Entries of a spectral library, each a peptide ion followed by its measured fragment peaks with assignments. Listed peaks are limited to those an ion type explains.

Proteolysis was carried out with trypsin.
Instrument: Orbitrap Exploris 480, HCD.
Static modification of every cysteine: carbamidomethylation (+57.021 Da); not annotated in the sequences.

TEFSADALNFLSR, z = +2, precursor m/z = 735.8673
moz=120.08 rel=45 annotation=imm F
moz=175.12 rel=25 annotation=y1
moz=203.10 rel=58 annotation=a2
moz=231.10 rel=100 annotation=b2
moz=262.15 rel=12 annotation=y2
moz=378.17 rel=17 annotation=b3
moz=636.34 rel=33 annotation=y5
moz=749.43 rel=27 annotation=y6
moz=820.47 rel=41 annotation=y7
moz=918.47 rel=57 annotation=y8-NH3
moz=935.49 rel=67 annotation=y8
moz=1006.53 rel=55 annotation=y9
moz=1093.56 rel=76 annotation=y10
moz=1240.63 rel=63 annotation=y11
Probability: 99%

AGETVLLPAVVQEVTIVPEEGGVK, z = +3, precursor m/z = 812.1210
moz=101.07 rel=8 annotation=a2
moz=102.05 rel=17 annotation=imm E
moz=147.11 rel=5 annotation=y1
moz=169.10 rel=13 annotation=int PA
moz=173.13 rel=11 annotation=int TV-CO
moz=201.12 rel=6 annotation=int TV
moz=215.14 rel=6 annotation=int TI
moz=228.13 rel=5 annotation=int VQ
moz=230.11 rel=20 annotation=a3
moz=231.10 rel=6 annotation=int ET
moz=258.11 rel=11 annotation=b3
moz=268.16 rel=10 annotation=int PAV
moz=314.21 rel=5 annotation=int TVL
moz=341.14 rel=11 annotation=b4-H2O
moz=357.18 rel=9 annotation=int VQE
moz=358.18 rel=12 annotation=y7(2+)
moz=359.16 rel=9 annotation=b4
moz=367.23 rel=9 annotation=int PAVV
moz=430.23 rel=7 annotation=a5
moz=440.21 rel=18 annotation=b5-H2O
moz=458.22 rel=14 annotation=b5
moz=495.29 rel=11 annotation=int PAVVQ
moz=553.30 rel=14 annotation=b6-H2O
moz=571.30 rel=20 annotation=b6
moz=624.33 rel=22 annotation=int PAVVQE
moz=666.38 rel=17 annotation=b7-H2O
moz=684.39 rel=28 annotation=b7
moz=715.36 rel=100 annotation=y7
moz=806.44 rel=12 annotation=precursor-NH3(3+)
moz=814.43 rel=53 annotation=y8
moz=867.48 rel=4 annotation=y17-NH3(2+)
moz=875.99 rel=10 annotation=y17(2+)
moz=876.48 rel=15 annotation=y17(2+) isotope
moz=927.51 rel=26 annotation=y9
moz=932.53 rel=5 annotation=y18(2+)
moz=951.55 rel=8 annotation=b10
moz=1028.56 rel=50 annotation=y10
moz=1050.62 rel=6 annotation=b11
moz=1127.62 rel=18 annotation=y11
moz=1256.68 rel=13 annotation=y12
moz=1307.73 rel=6 annotation=b13
moz=1384.74 rel=8 annotation=y13
moz=1483.80 rel=7 annotation=y14
Probability: 99%

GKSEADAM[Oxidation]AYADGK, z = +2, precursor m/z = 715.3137
moz=129.10 rel=100 annotation=y1-H2O
moz=136.08 rel=12 annotation=imm Y
moz=147.11 rel=9 annotation=y1
moz=169.10 rel=5 annotation=b2-NH3
moz=186.12 rel=32 annotation=b2
moz=204.13 rel=19 annotation=y2
moz=273.15 rel=5 annotation=b3
moz=319.16 rel=7 annotation=y3
moz=390.20 rel=6 annotation=y4
moz=553.26 rel=7 annotation=y5
moz=624.29 rel=5 annotation=y6
moz=683.32 rel=34 annotation=precursor-CH4SO(2+)
moz=842.37 rel=6 annotation=y8
moz=957.40 rel=7 annotation=y9
moz=1028.44 rel=12 annotation=y10
moz=1093.48 rel=5 annotation=y11-CH4SO
moz=1157.48 rel=5 annotation=y11
moz=1162.49 rel=6 annotation=b12-CH4SO
moz=1180.50 rel=11 annotation=y12-CH4SO
moz=1226.51 rel=10 annotation=b12
moz=1244.51 rel=22 annotation=y12
Probability: 99%

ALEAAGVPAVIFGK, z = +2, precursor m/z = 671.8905
moz=102.05 rel=27 annotation=imm E
moz=120.08 rel=30 annotation=imm F
moz=129.10 rel=30 annotation=y1-H2O
moz=130.09 rel=10 annotation=y1-NH3
moz=147.11 rel=22 annotation=y1
moz=157.13 rel=56 annotation=a2
moz=185.13 rel=56 annotation=b2
moz=204.13 rel=9 annotation=y2
moz=228.13 rel=23 annotation=int AGV
moz=314.17 rel=31 annotation=b3
moz=325.19 rel=21 annotation=int AGVP
moz=351.20 rel=18 annotation=y3
moz=381.25 rel=10 annotation=int PAVI
moz=385.21 rel=17 annotation=b4
moz=464.29 rel=14 annotation=y4
moz=513.26 rel=11 annotation=b6
moz=731.44 rel=100 annotation=y7
moz=830.52 rel=10 annotation=y8
moz=887.53 rel=60 annotation=y9
moz=958.57 rel=52 annotation=y10
moz=1029.61 rel=37 annotation=y11
moz=1158.65 rel=17 annotation=y12
Probability: 99%

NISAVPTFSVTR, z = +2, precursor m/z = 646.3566
moz=120.08 rel=22 annotation=imm F
moz=175.12 rel=18 annotation=y1
moz=200.14 rel=69 annotation=a2
moz=228.13 rel=38 annotation=b2
moz=297.16 rel=8 annotation=b3-H2O
moz=368.19 rel=18 annotation=b4-H2O
moz=375.24 rel=14 annotation=y3
moz=386.21 rel=8 annotation=b4
moz=807.44 rel=100 annotation=y7
moz=906.51 rel=15 annotation=y8
moz=977.54 rel=15 annotation=y9
moz=1064.57 rel=64 annotation=y10
Probability: 98%